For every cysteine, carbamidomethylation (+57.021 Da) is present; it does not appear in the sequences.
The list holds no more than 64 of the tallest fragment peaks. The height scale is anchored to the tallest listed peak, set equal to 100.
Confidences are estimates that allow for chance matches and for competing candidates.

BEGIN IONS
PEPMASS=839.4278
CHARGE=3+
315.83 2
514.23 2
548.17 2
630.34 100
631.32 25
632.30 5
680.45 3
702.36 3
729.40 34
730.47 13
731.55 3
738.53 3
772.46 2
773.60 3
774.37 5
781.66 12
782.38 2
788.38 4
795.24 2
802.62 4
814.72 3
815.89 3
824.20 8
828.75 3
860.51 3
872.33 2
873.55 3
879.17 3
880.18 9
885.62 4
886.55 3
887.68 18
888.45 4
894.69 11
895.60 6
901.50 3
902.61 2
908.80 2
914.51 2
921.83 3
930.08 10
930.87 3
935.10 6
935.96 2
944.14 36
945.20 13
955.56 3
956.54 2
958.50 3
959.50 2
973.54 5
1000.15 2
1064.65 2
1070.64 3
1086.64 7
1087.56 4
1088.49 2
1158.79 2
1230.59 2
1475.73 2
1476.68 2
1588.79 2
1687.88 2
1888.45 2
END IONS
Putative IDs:
- AKPYDGDLLLAECDILVPAASER (0.99)
Formula: C110H178N28O37S; Calculated mass: 2515.2628 Da; Mass error: -0.5 ppm; Backbone bonds with an ion: 9 of 22; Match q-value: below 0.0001; Precursor neutral mass: 2515.262 Da; Order not shown by the fragments: A1-L8, P18-R23
Peak assignments: 630.34 is y6, 944.14 is b17++, 729.40 is y7, 631.32 is y6 isotope, 730.47 is y7 isotope, 781.66 is b14++, 894.69 is b16++, 1086.64 is b10, 973.54 is b9, 1087.56 is b10 isotope, 1070.64 is y10, 680.45 is y12++, 860.51 is b8, 1230.59 is y11

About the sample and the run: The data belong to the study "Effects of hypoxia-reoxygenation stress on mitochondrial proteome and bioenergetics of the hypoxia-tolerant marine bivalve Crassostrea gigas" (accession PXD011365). The specimen is from Magallana gigas. The sample: material: gill mitochondria; extract: phosphoprotein-enriched mitochondrial proteins. The proteins underwent trypsin digestion. Fragments were measured at unit resolution, so match them within 0.5 m/z.